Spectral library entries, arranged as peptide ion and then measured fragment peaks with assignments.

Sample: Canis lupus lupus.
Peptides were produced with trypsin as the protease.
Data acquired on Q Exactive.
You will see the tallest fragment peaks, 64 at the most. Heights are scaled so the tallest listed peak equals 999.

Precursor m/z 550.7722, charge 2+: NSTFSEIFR
84.045 131 imm(E-H2O)
84.081 140
86.097 777 imm(L/I)
87.055 190 a(1)
88.039 256
88.713 56
101.071 54
102.055 133 imm(E)
104.053 51
110.071 62
115.050 99
120.080 470 imm(F)
129.065 100
129.102 145
130.086 72
136.075 209
147.112 119
157.060 213
158.092 47 y(1)-NH3
171.076 55 internal-ST-H2O
174.087 377 a(2)
175.118 291 y(1)
183.148 122
184.071 54 b(2)-H2O
185.055 48 b(2)-NH3
185.164 142
189.086 47 internal-ST
199.179 48
201.123 60
202.081 312 b(2)
211.143 108
213.159 66
217.081 47 internal-SE
221.127 130
223.082 75
225.042 46
228.134 45
239.093 146
243.133 52 internal-EI
267.107 91
268.091 51
285.118 195 b(3)-H2O
303.128 51 b(3)
305.160 69 y(2)-NH3
322.185 160 y(2)
419.705 84
435.270 242 y(3)
441.228 100 y(7)-H2O^2+
475.736 44
519.254 82
520.286 54
564.312 172 y(4)
648.331 74
651.343 889 y(5)
719.883 48
760.428 61
761.421 58
780.396 58 y(6)-H2O
798.411 999 y(6)
881.447 50 y(7)-H2O
889.465 82
899.459 662 y(7)
986.490 120 y(8)
996.473 185
How sure: 99%

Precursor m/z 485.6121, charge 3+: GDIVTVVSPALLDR
101.071 78
102.055 72
120.080 231
127.050 162
129.102 119
130.086 85
136.075 99
141.101 188 internal-PA-CO
145.061 126 a(2)
155.080 60
157.096 61
157.132 59
169.096 151 internal-PA
171.148 128
173.055 201 b(2)
173.128 598 internal-VT-CO
175.118 521 y(1)
183.112 160 internal-VT-H2O
185.163 135 internal-IV-CO
187.106 121 internal-VS
187.144 70
199.178 69
201.122 522 internal-VT
213.159 60 internal-IV
224.857 60
240.132 96
244.090 53
256.128 58 internal-SPA
258.144 137 a(3)
273.120 71 y(2)-NH3
274.101 63
282.180 254 internal-PAL
286.139 348 b(3)
290.144 69 y(2)
296.194 64
300.190 172 internal-VTV
339.201 61
342.704 671 y(6)^2+
355.156 78
357.213 96 a(4)
367.032 70
369.212 90 internal-SPAL
373.170 67
385.209 94 b(4)
403.228 307 y(3)
423.230 59
439.069 146
454.225 70
468.240 124 b(5)-H2O
516.311 569 y(4)
567.310 155 b(6)-H2O
587.349 579 y(5)
641.918 78
643.768 60
667.294 85
668.306 65
684.401 999
771.434 879
870.500 656 y(8)
887.060 61
969.566 173 y(9)
1054.450 65
1070.605 95 y(10)
1121.593 58
How sure: 99%

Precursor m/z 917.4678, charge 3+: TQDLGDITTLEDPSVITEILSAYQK
190.988 244
201.122 434 internal-LS
224.298 404
226.116 357
230.113 624 b(2)
231.096 252 internal-TE
262.313 245
264.486 232
268.166 263
274.092 352
294.179 292
345.140 308 b(3)
355.196 282 y(6)^2+
358.162 324 internal-LED
377.444 300
418.047 237
431.986 261
438.237 460 y(3)
458.222 301 b(4)
596.305 999 y(5)
621.314 292
630.273 368 b(6)
642.127 924
643.984 320
709.385 817 y(6)
724.904 577 y(13)^2+
743.355 598 b(7)
787.410 418
799.275 413
822.478 344 y(7)
823.462 402
880.463 337
913.802 510
945.434 451 b(9)
946.476 426
951.520 434 y(8)
1036.574 407
1052.562 993 y(9)
1106.354 365
1165.641 969 y(10)
1301.036 386
1302.596 416 b(12)
1351.423 336
1369.760 356
1448.828 556 y(13)
2154.951 354
How sure: 99%

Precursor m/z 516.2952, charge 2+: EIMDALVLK
72.081 398 imm(V)
74.060 56
84.045 124 imm(E-H2O)
84.081 162 imm(K-NH3)
86.097 999 imm(L/I)
97.349 56
98.097 45
101.071 46
102.055 119 a(1)
104.047 32
104.053 383 imm(M)
110.071 63
112.087 35
120.081 290
127.086 69
129.066 53
129.102 165 y(1)-H2O
130.086 60 y(1)-NH3
136.076 129
147.113 147 y(1)
155.082 32
159.091 43
169.097 41
169.132 50
173.127 40
175.119 151
183.149 55
185.128 44 internal-AL
185.164 88 internal-LV-CO
187.144 70
197.128 251
201.123 191
211.143 65
213.160 48 internal-LV
215.138 433 a(2)
225.122 45 b(2)-H2O
227.175 40
228.133 32
229.118 75
232.139 34
242.149 44
243.133 75 b(2)
247.074 64 internal-MD
260.196 139 y(2)
288.202 494
300.154 78 internal-DAL
318.110 77 internal-MDA
358.159 38
359.266 97 y(3)
399.222 66 internal-DALV
431.195 67 internal-IMDA
472.347 41 y(4)
474.266 51
530.260 32
543.383 92 y(5)
544.277 38
603.340 45
620.350 35
641.681 66
658.412 284 y(6)
674.381 83
789.449 217 y(7)
803.421 59
819.439 44
How sure: 99%

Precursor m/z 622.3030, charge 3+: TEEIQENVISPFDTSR
129.065 107
129.102 229
130.086 178
131.081 233
136.075 380
143.117 97
147.112 327
157.096 130
159.091 96
169.097 112
175.119 264 y(1)
183.148 179
185.091 101
187.071 141
187.143 372
197.128 103
201.123 193
203.101 121 a(2)
207.111 98
214.118 217
215.138 273
226.082 137
227.139 94
231.097 178 b(2)
240.133 181
242.113 849
242.150 146
243.112 118
243.134 100
244.092 120
326.184 139
355.196 362
360.138 217 b(3)
361.244 125
361.675 351 y(6)^2+
363.198 241 y(3)
372.149 112 internal-QEN
381.212 88
405.193 92 y(7)^2+
445.722 365
473.223 135 b(4)
478.225 134 y(4)
502.264 234 y(9)-H2O^2+
561.360 95
625.292 210 y(5)
641.663 144
654.318 99
658.414 479
722.344 692 y(6)
729.446 135
758.447 179
809.376 999 y(7)
816.478 93
819.382 136
844.371 157 b(7)
889.444 153
890.435 591
918.454 157
922.456 504 y(8)
930.478 135
943.436 201 b(8)
1002.534 313
1016.487 103
1100.570 94
How sure: 99%

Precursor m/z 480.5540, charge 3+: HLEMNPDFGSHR
101.071 99
102.055 125 imm(E)
104.053 153 imm(M)
110.071 736 imm(H)
120.081 699 imm(F)
127.087 290
129.102 405
130.086 102
136.075 179
147.112 155
173.128 79
175.119 498 y(1)
185.092 181 internal-PD-CO
199.180 711
201.123 80
213.086 407 internal-PD
214.118 73
215.139 130 internal-LE-CO
216.133 105
223.155 288 a(2)
227.175 88
242.113 126
243.134 125 internal-LE
251.150 548 b(2)
259.140 170
293.076 74
302.154 107 y(5)^2+
312.178 133 y(2)
331.207 155
362.181 263 b(3)-H2O
380.192 360 b(3)
399.205 157 y(3)
408.193 179 y(7)^2+
410.668 102 b(7)-NH3^2+
420.701 93
456.230 776 y(4)
460.252 115
477.243 171
511.233 330 b(4)
541.797 106
576.294 97
580.257 116
584.807 312
585.307 400
589.293 80
589.792 81
597.302 201
597.797 252
598.300 388
603.298 999 y(5)
606.309 103
606.812 147
608.250 123 b(5)-NH3
625.275 802 b(5)
641.847 102
700.309 116 y(6)-H2O
711.354 238
718.327 395 y(6)
728.309 105
797.368 103 y(7)-H2O
815.376 218 y(7)
837.354 179 b(7)
840.392 420
953.478 364
How sure: 99%